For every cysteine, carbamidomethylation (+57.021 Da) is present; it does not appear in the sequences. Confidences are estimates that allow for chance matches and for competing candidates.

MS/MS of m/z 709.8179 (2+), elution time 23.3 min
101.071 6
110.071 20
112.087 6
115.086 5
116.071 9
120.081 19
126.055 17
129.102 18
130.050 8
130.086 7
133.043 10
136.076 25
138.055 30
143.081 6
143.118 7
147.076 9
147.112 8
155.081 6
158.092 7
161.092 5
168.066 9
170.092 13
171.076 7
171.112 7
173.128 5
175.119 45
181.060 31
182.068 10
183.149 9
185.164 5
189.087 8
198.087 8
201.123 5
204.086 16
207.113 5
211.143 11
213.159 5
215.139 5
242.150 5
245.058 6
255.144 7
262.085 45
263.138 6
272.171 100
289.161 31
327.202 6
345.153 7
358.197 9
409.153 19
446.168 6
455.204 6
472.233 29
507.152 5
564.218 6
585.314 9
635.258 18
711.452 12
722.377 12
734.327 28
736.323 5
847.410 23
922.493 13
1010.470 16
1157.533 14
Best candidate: NM[+15.9949]FYIVACDNR 99%
Modifications: oxidation on M2
Protein: Non-secretory ribonuclease (RNASE2, P10153)
Position in protein: 131-141
Labelled peaks: 112.09: imm(R-NH3) | 120.08: imm(F) | 133.04: imm(C(cam)) | 136.08: imm(Y) | 158.09: y1-NH3 | 175.12: y1 | 198.09: b2-CH4SO | 245.06: b2-NH3 | 262.09: b2 | 289.16: y2 | 345.15: b3-CH4SO | 409.15: b3 | 446.17: int(VACD) | 564.22: y4 | 635.26: y5 | 734.33: y6 | 847.41: y7 | 1010.47: y8 | 1157.53: y9

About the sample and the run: Sample from Homo sapiens. Formulations dissolved in 50 mM TEAB, reduced with DTT, alkylated with iodoacetamide, trypsin-digested overnight; LC-MS/MS on a Q Exactive. Protease: trypsin. Instrument: Q Exactive (fragmentation by HCD).